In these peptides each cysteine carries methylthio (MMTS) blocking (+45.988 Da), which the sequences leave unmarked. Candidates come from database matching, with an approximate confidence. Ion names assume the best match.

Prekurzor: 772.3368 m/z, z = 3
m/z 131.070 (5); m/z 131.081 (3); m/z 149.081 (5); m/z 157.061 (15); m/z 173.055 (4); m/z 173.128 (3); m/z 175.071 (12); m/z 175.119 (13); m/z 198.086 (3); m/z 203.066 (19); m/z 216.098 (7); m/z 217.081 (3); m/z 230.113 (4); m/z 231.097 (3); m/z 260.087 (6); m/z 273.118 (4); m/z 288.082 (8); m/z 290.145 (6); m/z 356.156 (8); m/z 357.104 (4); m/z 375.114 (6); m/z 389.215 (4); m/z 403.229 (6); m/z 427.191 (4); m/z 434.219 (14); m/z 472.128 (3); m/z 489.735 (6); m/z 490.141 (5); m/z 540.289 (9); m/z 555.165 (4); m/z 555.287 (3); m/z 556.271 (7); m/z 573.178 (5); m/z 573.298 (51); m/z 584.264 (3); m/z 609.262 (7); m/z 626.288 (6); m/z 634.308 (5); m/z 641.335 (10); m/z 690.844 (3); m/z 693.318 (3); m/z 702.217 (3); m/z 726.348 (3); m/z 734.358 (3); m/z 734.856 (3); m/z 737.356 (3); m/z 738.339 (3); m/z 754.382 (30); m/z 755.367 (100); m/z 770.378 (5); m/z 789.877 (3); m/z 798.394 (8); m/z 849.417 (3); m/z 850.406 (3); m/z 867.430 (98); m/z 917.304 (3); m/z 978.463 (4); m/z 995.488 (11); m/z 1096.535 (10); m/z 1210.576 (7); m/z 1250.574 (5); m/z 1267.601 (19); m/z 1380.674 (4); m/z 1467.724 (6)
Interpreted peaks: {"int DG": 173.055, "a2": 175.071, "y1": 175.119, "int NT-H2O": 198.086, "b2": 203.066, "int NT": 216.098, "int DT": 217.081, "int TQ": 230.113, "int TE": 231.097, "b3": 260.087, "y2-NH3": 273.118, "int DGD": 288.082, "y2": 290.145, "b4-H2O": 357.104, "b4": 375.114, "y3": 403.229, "y7^2": 434.219, "b5-H2O": 472.128, "y8-NH3^2": 489.735, "b5": 490.141, "y4": 540.289, "b6-H2O": 573.178, "y11^2": 634.308, "y5": 641.335, "y12^2": 690.844, "int PETHLD": 693.318, "b7-H2O": 702.217, "y13^2": 734.358, "y13^2 iso1": 734.856, "y6": 770.378, "y15-NH3^2": 789.877, "y15^2": 798.394, "y7-H2O": 849.417, "y7-NH3": 850.406, "y7": 867.430, "b10-H2O": 917.304, "y8-NH3": 978.463, "y8": 995.488, "y9": 1096.535, "y10": 1210.576, "y11-NH3": 1250.574, "y11": 1267.601, "y12": 1380.674, "y13": 1467.724}
First choice: SDGDDTEGASLGNTQPETHLDR, confident, 99%
Mods: none | Elemental formula: C91H143N29O42 | Theoretical neutral mass: 2313.9945 Da | Precursor mass error: -2.6 ppm | Share of listed intensity explained: 58% | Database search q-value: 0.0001 | Neutral mass: 2313.989 Da | Order not fixed by the main ion series: S1-D2, T6-E7, G8-A9

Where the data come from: Sampled organism(s): Marchantia polymorpha. Digest: trypsin. Fragment spectra were generated by HCD and measured on Orbitrap Exploris 480.